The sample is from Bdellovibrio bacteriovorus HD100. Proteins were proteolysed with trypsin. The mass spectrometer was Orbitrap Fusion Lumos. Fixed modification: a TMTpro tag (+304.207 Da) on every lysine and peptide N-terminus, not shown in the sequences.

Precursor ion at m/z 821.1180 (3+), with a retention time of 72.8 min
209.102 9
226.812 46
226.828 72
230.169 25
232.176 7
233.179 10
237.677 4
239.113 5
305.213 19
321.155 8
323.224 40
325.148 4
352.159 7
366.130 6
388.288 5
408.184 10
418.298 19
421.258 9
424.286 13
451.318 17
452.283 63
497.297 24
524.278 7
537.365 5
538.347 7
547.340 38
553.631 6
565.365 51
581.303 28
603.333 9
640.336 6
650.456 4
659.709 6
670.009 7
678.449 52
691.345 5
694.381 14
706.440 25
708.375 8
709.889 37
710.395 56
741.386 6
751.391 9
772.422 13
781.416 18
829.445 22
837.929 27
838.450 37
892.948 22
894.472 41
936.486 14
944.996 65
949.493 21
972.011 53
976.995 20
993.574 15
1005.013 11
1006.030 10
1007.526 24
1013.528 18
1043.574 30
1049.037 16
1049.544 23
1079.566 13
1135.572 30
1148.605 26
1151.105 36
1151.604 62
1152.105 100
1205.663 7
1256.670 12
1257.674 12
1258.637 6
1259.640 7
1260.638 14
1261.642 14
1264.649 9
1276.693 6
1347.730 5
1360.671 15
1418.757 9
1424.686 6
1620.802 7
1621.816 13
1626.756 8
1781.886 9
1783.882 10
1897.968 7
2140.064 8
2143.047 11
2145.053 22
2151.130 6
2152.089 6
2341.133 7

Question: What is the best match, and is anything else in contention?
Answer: FIIYSDAAAPDRMPASK (99%)

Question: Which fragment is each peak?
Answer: 451.318 [y1 +K], 538.347 [y2 +S], 706.440 [y4 +PA], 993.574 [y6 +RM], 497.297 [y6++], 1205.663 [y8 +PD], 603.333 [y8++], 1276.693 [y9 +A], 1347.730 [y10 +A], 1418.757 [y11 +A], 709.889 [y11++], 1620.802 [y13 +SD], 1783.882 [y14 +Y], 452.283 [b1 +F], 565.365 [b2 +I], 678.449 [b3 +I], 1043.574 [b6 +YSD], 1256.670 [b9 +AAA], 1006.030 [b16++], 424.286 [a1], 537.365 [a2], 650.456 [a3], 366.130 [YSD internal], 305.213 [cleaved tag], 710.395 [y11++ 13C], 1257.674 [b9 13C]

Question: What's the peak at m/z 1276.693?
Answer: What appears at m/z 1276.693 is y9, namely the last 9 residues (APDRMPASK), charge 1+.

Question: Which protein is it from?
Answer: EfeO-type cupredoxin-like domain-containing protein (Bd0792, Q6MPQ5), residues 134 to 150.